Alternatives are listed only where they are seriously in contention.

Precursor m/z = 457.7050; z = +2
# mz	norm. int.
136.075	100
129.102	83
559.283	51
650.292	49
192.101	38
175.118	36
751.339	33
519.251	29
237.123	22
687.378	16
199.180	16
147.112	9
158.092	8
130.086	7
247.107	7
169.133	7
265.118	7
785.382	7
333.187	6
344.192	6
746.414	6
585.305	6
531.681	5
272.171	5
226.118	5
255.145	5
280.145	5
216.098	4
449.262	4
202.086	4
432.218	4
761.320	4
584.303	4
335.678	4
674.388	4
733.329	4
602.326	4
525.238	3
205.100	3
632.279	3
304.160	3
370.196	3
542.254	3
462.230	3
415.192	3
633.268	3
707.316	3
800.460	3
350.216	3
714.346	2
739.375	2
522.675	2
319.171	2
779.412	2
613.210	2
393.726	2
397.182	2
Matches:
* YTMSQER 0.99
Mods: none
Chemical formula: C37H59N11O14S
Calculated monoisotopic mass: 913.3964 Da
Error: -1.0 ppm
Backbone bonds with an ion: 6 of 6
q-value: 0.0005
Cleavage: one end was not made by the enzyme
Peak annotations:
136.075 → imm(Y)
158.092 → y1-NH3
175.118 → y1
216.098 → SQ internal
237.123 → a2
247.107 → b2-H2O
265.118 → b2
304.160 → y2
415.192 → y3-NH3
432.218 → y3
519.251 → y4
632.279 → y5-H2O
633.268 → y5-NH3
650.292 → y5
733.329 → y6-H2O
751.339 → y6

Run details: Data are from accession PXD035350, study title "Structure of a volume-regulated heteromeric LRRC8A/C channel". Species listed for the study: Homo sapiens and Mus musculus. Enzyme: trypsin. MS used: Orbitrap Exploris 480.